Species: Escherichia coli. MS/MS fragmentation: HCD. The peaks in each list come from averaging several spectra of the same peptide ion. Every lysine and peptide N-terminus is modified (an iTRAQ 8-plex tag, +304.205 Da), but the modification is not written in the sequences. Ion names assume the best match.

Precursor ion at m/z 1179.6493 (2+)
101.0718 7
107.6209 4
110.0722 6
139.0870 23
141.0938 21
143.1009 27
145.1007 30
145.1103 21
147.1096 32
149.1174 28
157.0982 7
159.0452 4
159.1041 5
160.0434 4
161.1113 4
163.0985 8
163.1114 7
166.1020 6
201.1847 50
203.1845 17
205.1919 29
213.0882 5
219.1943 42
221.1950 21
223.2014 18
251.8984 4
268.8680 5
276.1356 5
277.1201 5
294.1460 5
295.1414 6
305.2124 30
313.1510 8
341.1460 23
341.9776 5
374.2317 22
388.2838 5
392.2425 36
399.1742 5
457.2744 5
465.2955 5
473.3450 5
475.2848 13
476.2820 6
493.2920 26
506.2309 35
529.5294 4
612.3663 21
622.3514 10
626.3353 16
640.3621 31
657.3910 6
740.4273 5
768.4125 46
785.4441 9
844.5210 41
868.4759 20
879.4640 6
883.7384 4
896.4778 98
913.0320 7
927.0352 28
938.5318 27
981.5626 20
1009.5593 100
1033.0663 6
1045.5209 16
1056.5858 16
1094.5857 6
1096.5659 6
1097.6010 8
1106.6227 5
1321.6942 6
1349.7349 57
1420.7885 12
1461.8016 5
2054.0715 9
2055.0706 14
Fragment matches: imm(Q) 101.0718, int. GV 157.0982, int. PD 213.0882, y2-H2O 276.1356, y2-NH3 277.1201, y2 294.1460, whole tag 305.2124, int. PGTG 313.1510, int. PDQ 341.1460, b1 392.2425, a2 465.2955, b2-H2O 475.2848, b2-H2O 13C 476.2820, b2 493.2920, y4 506.2309, a3 612.3663, b3-H2O 622.3514, b3 640.3621, a4 740.4273, b4 768.4125, int. PGTGVK 844.5210, a5 868.4759, b5-NH3 879.4640, b5 896.4778, b12(2+) 927.0352, y5 938.5318, a6 981.5626, b6 1009.5593, b14(2+) 1033.0663, y7 1094.5857, b7 1106.6227, b10 1321.6942, y10 1349.7349, b11 1420.7885
Ranking: {"STFQQLPGTGVKPDQF": "99%"}
Modified residues: only the fixed ones
Elemental formula: C93[13C]14H168N26[15N]2O31
Explained intensity: 56%
Source protein: 2-oxoglutarate dehydrogenase E1 component (sucA, P0AFG3)
Protein positions: 43-58
Organism: Escherichia coli